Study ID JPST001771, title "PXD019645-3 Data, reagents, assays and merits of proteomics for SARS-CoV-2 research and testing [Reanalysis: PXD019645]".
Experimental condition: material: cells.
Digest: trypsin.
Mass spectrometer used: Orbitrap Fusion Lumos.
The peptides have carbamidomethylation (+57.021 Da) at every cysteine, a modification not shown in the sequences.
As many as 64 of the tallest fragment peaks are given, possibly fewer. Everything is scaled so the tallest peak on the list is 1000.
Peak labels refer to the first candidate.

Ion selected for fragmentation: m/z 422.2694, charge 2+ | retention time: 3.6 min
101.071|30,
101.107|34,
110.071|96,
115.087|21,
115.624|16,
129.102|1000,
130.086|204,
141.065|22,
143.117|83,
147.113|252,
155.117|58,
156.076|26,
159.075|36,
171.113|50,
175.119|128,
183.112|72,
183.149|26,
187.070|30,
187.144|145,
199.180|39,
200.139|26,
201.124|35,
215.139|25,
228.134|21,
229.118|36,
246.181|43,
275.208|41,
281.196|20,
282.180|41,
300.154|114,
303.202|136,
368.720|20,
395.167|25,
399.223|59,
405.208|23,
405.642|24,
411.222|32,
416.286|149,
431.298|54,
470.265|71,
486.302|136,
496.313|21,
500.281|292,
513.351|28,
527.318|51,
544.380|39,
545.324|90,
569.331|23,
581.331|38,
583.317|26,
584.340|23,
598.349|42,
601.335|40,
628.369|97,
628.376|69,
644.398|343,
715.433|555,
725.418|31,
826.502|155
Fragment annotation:
- 147.113: y1
- 246.181: y2
- 303.202: y3
- 416.286: y4
- 545.324: y5
- 644.398: y6
- 715.433: y7
- 200.139: b2
- 598.349: b6
- 129.102: y1-H2O
- 130.086: y1-NH3
- 527.318: y5-H2O
- 183.112: b2-NH3
- 281.196: b3-H2O
- 282.180: b3-NH3
- 411.222: b4-NH3
- 581.331: b6-NH3
- 101.107: a1
- 300.154: internal AVE
- 399.223: internal VELG
Candidates:
1. KAVELGVK	very strong, 99%
Modified residues: none
Chemical formula: C38H70N10O11
Monoisotopic mass: 842.5226 Da
Precursor mass error: +2.0 ppm
Matched intensity: 60%
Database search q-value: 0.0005
Neutral mass: 842.524 Da
Residues whose order the peaks leave open: none